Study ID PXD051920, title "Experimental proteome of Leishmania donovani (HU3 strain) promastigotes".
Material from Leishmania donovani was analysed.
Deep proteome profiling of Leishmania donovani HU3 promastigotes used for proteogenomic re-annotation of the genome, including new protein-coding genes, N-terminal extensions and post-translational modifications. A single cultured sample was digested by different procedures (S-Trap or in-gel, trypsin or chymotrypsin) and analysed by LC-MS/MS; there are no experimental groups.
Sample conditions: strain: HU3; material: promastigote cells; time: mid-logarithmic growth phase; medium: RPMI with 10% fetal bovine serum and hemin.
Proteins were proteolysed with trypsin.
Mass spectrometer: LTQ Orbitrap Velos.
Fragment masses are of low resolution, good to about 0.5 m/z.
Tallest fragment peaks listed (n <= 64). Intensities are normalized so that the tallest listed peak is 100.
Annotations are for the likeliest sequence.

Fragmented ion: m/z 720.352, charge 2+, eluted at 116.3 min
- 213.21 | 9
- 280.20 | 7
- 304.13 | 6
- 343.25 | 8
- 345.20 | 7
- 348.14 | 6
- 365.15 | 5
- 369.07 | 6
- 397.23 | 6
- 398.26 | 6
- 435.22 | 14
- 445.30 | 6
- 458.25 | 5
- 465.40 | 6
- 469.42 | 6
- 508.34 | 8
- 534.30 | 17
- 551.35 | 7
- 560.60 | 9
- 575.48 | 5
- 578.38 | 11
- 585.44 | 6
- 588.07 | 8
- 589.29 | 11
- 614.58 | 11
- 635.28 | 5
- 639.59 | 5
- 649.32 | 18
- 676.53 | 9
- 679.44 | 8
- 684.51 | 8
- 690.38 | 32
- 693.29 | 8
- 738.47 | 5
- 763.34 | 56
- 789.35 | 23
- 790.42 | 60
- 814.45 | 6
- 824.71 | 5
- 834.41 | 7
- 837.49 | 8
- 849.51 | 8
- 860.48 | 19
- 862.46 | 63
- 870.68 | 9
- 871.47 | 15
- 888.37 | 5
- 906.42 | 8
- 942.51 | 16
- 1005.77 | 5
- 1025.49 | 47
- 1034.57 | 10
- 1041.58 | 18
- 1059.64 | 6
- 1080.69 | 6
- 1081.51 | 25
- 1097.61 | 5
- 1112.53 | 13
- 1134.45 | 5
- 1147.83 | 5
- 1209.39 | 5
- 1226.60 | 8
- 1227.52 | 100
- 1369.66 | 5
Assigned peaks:
- 213.21: b2
- 304.13: y2
- 397.23: b4-H2O
- 398.26: b4-NH3
- 435.22: y3
- 534.30: y4
- 578.38: b5
- 614.58: y10++
- 649.32: y5
- 763.34: y6
- 862.46: y7
- 888.37: b8-H2O
- 906.42: b8
- 1025.49: y8
- 1112.53: y9
- 1227.52: y10
Possible peptides:
  IVN(deam)SYVNDVMER	near certain
Modifications: deamidation on N3
Elemental formula: C61H98N16O22S
Matched intensity: 45%
Backbone bonds with an ion: 9 of 11
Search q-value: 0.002
Neutral mass: 1438.689 Da
Order taken from the database: I1-V2, E11-R12